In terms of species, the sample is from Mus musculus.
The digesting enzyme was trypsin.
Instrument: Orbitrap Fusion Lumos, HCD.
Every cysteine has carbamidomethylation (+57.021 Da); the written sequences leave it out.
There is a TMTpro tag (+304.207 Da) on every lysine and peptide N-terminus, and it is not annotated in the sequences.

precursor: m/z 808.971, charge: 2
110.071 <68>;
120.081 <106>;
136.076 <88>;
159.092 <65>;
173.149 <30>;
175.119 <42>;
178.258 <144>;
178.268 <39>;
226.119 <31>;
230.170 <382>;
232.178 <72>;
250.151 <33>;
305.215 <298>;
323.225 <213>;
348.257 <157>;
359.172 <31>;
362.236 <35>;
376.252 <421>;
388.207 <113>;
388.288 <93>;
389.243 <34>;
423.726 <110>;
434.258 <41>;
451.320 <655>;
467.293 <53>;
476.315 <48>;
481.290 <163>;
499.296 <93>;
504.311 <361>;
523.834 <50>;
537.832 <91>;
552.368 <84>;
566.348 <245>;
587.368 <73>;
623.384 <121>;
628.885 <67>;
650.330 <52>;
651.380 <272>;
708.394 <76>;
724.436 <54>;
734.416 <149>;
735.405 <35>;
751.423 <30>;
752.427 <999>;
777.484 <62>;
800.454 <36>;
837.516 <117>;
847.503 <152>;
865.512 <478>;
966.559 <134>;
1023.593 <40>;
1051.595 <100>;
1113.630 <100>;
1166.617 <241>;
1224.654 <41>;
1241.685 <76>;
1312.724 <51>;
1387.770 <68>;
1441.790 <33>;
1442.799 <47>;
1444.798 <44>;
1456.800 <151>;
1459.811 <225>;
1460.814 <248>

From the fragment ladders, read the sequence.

Precursor at m/z 808.971 and 2+, hence neutral mass 1615.927 Da.

y series (read from the C-terminus; start 19.018, water plus a proton):
y1 451.320: +432.302 = K(+304.21)
y2 566.348: +115.028 = D
y 966.559: +400.211 = a gap, left open
y 1113.630: +147.071 = F
y 1241.685: +128.055 = Q
From the last y ion to the whole peptide (MH+): 375.25 = A with the terminal +304.21

Reading the b ions from the N-terminus, with a proton (1.007) as the start:
b1 376.252: +375.245 = A with the terminal +304.21
b2 504.311: +128.059 = Q
b3 651.380: +147.069 = F
b4 752.427: +101.047 = T
b5 865.512: +113.085 = L/I
b6 1051.595: +186.083 = W
b7 1166.617: +115.022 = D
From the final b ion to the whole peptide (MH+ minus water): 432.31 = K(+304.21)

The sequence assigned to this spectrum is AQFTIWDK, and its computed mass is 1615.922 Da. The ladders do not distinguish L from I.

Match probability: 0.99
Annotation:
120.081 imm F
159.092 imm W
305.215 intact tag
348.257 a1
376.252 b1
451.320 y1
476.315 a2
504.311 b2
566.348 y2
623.384 a3
651.380 b3
724.436 a4
734.416 b4-H2O
735.405 b4-NH3
752.427 b4
800.454 prec-NH3^2+
837.516 a5
847.503 b5-H2O
865.512 b5
966.559 y5
1023.593 a6
1051.595 b6
1113.630 y6
1166.617 b7
1224.654 y7-NH3
1241.685 y7